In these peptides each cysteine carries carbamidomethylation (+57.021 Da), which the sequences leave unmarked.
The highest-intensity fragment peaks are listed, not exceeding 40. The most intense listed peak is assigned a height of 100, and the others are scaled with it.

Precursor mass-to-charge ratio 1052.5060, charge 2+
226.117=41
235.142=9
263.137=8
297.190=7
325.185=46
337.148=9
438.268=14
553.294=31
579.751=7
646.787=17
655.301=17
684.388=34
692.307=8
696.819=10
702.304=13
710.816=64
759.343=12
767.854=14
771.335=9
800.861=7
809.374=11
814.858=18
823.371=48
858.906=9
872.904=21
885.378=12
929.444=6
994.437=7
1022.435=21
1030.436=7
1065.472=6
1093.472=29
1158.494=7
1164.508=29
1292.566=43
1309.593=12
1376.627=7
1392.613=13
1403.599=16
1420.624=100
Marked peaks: 226.117 (internal QP) | 235.142 (a2) | 263.137 (b2) | 325.185 (internal PQV) | 438.268 (internal PQVL) | 553.294 (internal PQVLD) | 646.787 (b12^2) | 684.388 (y6) | 702.304 (b13-17^2) | 710.816 (b13^2) | 759.343 (b14^2) | 771.335 (b7) | 814.858 (b15-17^2) | 823.371 (b15^2) | 872.904 (b16^2) | 885.378 (b8) | 929.444 (b17^2) | 994.437 (a9) | 1022.435 (b9) | 1065.472 (a10) | 1093.472 (b10) | 1164.508 (b11) | 1292.566 (b12) | 1403.599 (b13-17) | 1420.624 (b13)
Putative peptide: VYAGNEHNHAAQQPQVLDI (0.99)
Calculated monoisotopic mass: 2103.0134 Da
Precursor error: -7.6 ppm
Matched intensity: 82%
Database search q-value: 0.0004
Residues whose order the peaks leave open: V1-Y2, A3-H7, D18-I19

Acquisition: The digesting enzyme was trypsin. Instrument = Orbitrap Fusion Lumos; fragmentation = HCD.